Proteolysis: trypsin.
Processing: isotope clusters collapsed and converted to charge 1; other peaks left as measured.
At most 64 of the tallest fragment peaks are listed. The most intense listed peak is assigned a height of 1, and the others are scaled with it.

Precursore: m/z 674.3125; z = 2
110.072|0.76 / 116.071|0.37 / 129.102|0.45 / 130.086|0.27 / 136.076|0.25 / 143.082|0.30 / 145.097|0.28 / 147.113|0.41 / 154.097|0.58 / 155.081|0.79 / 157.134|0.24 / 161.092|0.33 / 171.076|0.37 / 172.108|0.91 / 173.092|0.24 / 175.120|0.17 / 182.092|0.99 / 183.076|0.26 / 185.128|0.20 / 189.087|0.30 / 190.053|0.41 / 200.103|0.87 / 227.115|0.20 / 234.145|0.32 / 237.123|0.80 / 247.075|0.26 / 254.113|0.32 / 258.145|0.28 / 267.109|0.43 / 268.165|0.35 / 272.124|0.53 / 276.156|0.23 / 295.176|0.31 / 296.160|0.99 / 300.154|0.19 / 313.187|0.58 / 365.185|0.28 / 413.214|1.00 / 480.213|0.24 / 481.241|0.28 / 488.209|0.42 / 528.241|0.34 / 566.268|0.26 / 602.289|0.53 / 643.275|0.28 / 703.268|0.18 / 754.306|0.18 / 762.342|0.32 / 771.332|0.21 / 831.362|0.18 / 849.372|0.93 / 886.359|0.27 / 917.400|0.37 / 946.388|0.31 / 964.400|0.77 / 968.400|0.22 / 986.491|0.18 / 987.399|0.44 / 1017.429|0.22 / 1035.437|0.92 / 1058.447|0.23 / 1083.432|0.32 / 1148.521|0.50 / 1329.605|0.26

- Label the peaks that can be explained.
  147.11 [y1 +K] | 276.16 [y2 +E] | 413.21 [y3 +H] | 528.24 [y4 +D] | 762.34 [y6 +SF] | 849.37 [y7 +S] | 964.40 [y8 +D] | 1035.44 [y9 +A] | 1148.52 [y10 +L] | 200.10 [b2 +QA] | 313.19 [b3 +L] | 129.10 [y1-H2O] | 130.09 [y1-NH3] | 258.15 [y2-H2O] | 831.36 [y7-H2O] | 946.39 [y8-H2O] | 1017.43 [y9-H2O] | 182.09 [b2-H2O] | 183.08 [b2-NH3] | 295.18 [b3-H2O] | 296.16 [b3-NH3] | 481.24 [b5-H2O] | 917.40 [b9-H2O] | 172.11 [a2] | 157.13 [internal-AL-CO] | 185.13 [internal-AL] | 267.11 [internal-HE] | 300.15 [internal-LAD] | 110.07 [imm. H]

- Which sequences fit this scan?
  1. QALADSSFDHEK, probability 0.99

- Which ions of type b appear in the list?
  b2 and b3.

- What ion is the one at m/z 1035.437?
  At m/z 1035.437: y9, corresponding to the last 9 residues (ADSSFDHEK), charge 1+.

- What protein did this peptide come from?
  T-complex protein 1 subunit beta (LOC118263692, A0A9R0CWS6, Spodoptera frugiperda), residues 159 to 170.

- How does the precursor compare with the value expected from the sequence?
  Referenced to the computed m/z of 674.3124, the error is +0.1 ppm.